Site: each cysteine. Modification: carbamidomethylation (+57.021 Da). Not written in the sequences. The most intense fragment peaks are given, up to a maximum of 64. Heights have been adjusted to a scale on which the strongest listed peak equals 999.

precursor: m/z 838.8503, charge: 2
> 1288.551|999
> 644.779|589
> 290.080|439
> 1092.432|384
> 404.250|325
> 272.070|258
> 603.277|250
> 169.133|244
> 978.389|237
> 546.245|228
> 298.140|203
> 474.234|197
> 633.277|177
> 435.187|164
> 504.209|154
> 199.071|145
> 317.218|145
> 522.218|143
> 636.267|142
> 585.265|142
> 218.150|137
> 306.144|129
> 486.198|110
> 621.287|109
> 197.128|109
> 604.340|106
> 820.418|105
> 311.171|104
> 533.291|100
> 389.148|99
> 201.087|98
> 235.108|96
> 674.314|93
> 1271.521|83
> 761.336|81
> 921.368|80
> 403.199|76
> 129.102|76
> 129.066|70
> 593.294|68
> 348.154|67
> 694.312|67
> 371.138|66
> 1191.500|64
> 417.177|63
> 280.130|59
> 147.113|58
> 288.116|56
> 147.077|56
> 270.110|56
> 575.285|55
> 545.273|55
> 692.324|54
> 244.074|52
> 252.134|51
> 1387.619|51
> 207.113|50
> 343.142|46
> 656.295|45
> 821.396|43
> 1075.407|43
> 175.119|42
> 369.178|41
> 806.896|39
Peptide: ECVPVNGCQSPNCR - confident, 99%
Modified residues: only the fixed ones; Elemental formula: C64H105N23O24S3; Precursor mass error: -0.3 ppm; Backbone bonds with an ion: 10 of 13; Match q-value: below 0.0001
Identified fragments:
mz,ion
175.119,y1
546.245,y4
633.277,y5
761.336,y6
921.368,y7
978.389,y8
1092.432,y9
1191.500,y10
1288.551,y11
644.779,y11^2+
1387.619,y12
694.312,y12^2+
290.080,b2
389.148,b3
486.198,b4
585.265,b5
1075.407,y9-NH3
1271.521,y11-NH3
636.267,y11-NH3^2+
272.070,b2-H2O
371.138,b3-H2O
169.133,internal VP-CO
197.128,internal VP
311.171,internal PVN

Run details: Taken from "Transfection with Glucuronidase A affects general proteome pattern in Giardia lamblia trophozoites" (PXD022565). Sampled organism(s): Giardia duodenalis assemblage B. Sample conditions: strain: WBC6; material: trophozoites; genotype: wild type (untransfected); medium: modified TYI-S-33. Proteins were digested with trypsin. MS2 spectra: HCD, acquired on Q Exactive HF.